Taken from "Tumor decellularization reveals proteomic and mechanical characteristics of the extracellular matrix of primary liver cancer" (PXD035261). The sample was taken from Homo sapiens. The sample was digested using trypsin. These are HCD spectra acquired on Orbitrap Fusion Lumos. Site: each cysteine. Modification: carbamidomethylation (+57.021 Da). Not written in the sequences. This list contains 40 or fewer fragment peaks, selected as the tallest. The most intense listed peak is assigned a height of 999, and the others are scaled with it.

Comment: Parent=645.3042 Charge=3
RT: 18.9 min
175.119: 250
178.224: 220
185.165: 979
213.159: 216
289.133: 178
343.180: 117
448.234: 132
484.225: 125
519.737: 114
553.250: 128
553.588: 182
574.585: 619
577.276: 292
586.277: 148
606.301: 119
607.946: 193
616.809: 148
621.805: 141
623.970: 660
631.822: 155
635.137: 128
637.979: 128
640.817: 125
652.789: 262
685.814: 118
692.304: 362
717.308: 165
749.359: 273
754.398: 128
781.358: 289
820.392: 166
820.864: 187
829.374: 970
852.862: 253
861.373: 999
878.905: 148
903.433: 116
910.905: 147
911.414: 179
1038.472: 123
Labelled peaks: y1 at 175.119; a2 at 185.165; b2 at 213.159; internal CK at 289.133; y3 at 448.234; y7²⁺ at 484.225; y8²⁺ at 519.737; y13³⁺ at 574.585; y4 at 577.276; b10²⁺ at 621.805; precursor-CH4SO³⁺ at 623.970; y10²⁺ at 652.789; y5 at 692.304; y11²⁺ at 717.308; y12-CH4SO²⁺ at 749.359; y12²⁺ at 781.358; y6 at 820.392; y13-CH4SO²⁺ at 829.374; y13-NH3²⁺ at 852.862; y13²⁺ at 861.373; y14-CH4SO²⁺ at 878.905; y7-CH4SO at 903.433; y14²⁺ at 910.905; y14²⁺ 13C at 911.414; y8 at 1038.472
Peptide: LVCKEHEAM(ox)KDELCR, 99%
Mods: oxidation on M9; Molecular formula: C78H132N24O27S3; Precursor mass error: +2.7 ppm; Explained intensity: 79%; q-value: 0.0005; Source protein: Microfibrillar-associated protein 5 (MFAP5, Q13361); Residues: 127-141; Organism: Homo sapiens; Precursor neutral mass: 1932.891 Da; Residues whose order the peaks leave open: H6-E7, L13-C14